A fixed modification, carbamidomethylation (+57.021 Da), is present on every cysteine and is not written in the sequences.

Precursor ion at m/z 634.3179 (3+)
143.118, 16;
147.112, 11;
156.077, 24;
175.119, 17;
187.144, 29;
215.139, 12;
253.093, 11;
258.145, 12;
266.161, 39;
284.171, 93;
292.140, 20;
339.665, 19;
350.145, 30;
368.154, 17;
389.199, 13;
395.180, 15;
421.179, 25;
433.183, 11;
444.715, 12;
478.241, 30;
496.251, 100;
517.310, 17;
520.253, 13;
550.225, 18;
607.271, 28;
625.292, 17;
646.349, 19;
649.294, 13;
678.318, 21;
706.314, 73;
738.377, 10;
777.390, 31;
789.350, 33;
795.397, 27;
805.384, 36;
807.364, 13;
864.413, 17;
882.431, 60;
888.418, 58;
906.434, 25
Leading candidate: VPGHEEGVTISGLEPDHK
Probability correct: 0.99
Explained intensity: 79% | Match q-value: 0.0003 | Order not fixed by the main ion series: V1-E5, P15-D16
Assignments: y1 = 147.112, y2 = 284.171, y4 = 496.251, y5 = 625.292, y6 = 738.377, y7 = 795.397, y8 = 882.431, b5 = 520.253, b6 = 649.294, b7 = 706.314, b8 = 805.384, b9 = 906.434, y2-H2O = 266.161, y4-H2O = 478.241, y7-H2O = 777.390, y7-H2O^2 = 389.199, y8-H2O = 864.413, b9-H2O = 888.418, b9-H2O^2 = 444.715, a7 = 678.318, internal-TI-CO = 187.144, internal-TI = 215.139, internal-DH = 253.093, internal-GVT = 258.145, internal-PGH = 292.140, internal-PDH = 350.145, internal-PGHE = 421.179, internal-PGHEE = 550.225

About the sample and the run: In terms of species, the sample is from Homo sapiens. Proteins were digested with trypsin. Instrument: LTQ Orbitrap Velos.